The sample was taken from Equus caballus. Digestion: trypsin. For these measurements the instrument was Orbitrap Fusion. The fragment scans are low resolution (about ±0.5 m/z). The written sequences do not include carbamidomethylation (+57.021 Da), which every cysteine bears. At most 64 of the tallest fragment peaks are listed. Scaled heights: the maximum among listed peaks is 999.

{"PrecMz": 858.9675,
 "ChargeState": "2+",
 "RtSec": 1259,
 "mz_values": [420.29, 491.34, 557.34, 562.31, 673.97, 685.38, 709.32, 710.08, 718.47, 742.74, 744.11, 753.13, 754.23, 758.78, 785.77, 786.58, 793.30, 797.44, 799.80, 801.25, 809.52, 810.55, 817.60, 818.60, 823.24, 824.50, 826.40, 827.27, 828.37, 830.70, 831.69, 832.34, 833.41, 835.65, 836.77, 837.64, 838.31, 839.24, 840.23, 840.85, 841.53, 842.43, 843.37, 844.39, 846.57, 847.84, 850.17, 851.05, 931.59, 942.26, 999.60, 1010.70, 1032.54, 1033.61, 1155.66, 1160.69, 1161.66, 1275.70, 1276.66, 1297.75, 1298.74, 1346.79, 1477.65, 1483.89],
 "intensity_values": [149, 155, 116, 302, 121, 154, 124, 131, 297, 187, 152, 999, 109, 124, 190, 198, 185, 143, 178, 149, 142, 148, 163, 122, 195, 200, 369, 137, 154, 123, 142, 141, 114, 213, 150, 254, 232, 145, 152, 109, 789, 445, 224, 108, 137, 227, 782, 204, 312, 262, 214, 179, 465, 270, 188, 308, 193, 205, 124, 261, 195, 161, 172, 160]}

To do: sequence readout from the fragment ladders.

Precursor record: m/z 858.9675 | charge 2+ | neutral mass 1715.920 Da.

Series: y; read from: C-terminus; start: water plus a proton (19.018):
y ion 420.29: +401.27 = an unassigned stretch
y ion 491.34: +71.05 = A
y ion 562.31: +70.97 = A
y ion 718.47: +156.16 = a mass that would fit R, or G + V
y ion 817.60: +99.13 = V
y ion 931.59: +113.99 = N
y ion 1032.54: +100.95 = T
y ion 1160.69: +128.15 = K/Q
y ion 1275.70: +115.01 = D
y ion 1346.79: +71.09 = A
Gap from the last y ion to MH+: 370.14 = an unassigned stretch

b ladder, starting at 1.007 for a proton, read from the N-terminus:
b ion 557.34: +556.33 = an unassigned stretch
b ion 685.38: +128.04 = K/Q
b ion 999.60: +314.22 = a mass that would fit K/Q + W
b ion 1155.66: +156.06 = a mass that would fit R, or G + V
b ion 1297.75: +142.09 = tentatively A + A
b ion 1483.89: +186.14 = W
What remains between the final b ion and the whole peptide (MH+, less water)? 215.03 = a mass that would fit K/Q + S, or N + T

Partial sequence: {370.14}AD(K/Q)TNV{156.06}AAW{215.03}.

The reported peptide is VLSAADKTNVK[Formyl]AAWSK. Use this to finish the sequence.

370.14 = VLSA (calculated 370.222)
156.06 = K[Formyl] (calculated 156.090)
215.03 = SK (calculated 215.127)
Whole peptide: calculated 1715.921 Da, measured 1715.920.

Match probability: 0.90
Fragment matches:
- 420.29: y3+ +WSK
- 491.34: y4+ +A
- 562.31: y5+ +A
- 718.47: y6+ +K[Formyl]
- 817.60: y7+ +V
- 931.59: y8+ +N
- 1032.54: y9+ +T
- 1160.69: y10+ +K
- 1275.70: y11+ +D
- 1346.79: y12+ +A
- 673.97: y12++
- 753.13: y14++ +SA
- 809.52: y15++ +L
- 557.34: b6+
- 685.38: b7+ +K
- 999.60: b10+ +TNV
- 1155.66: b11+ +K[Formyl]
- 1297.75: b13+ +AA
- 1483.89: b14+ +W
- 850.17: precursor-H2O++
- 1033.61: y9+ isotope
- 1161.66: y10+ isotope
- 1276.66: y11+ isotope
- 1298.74: b13+ isotope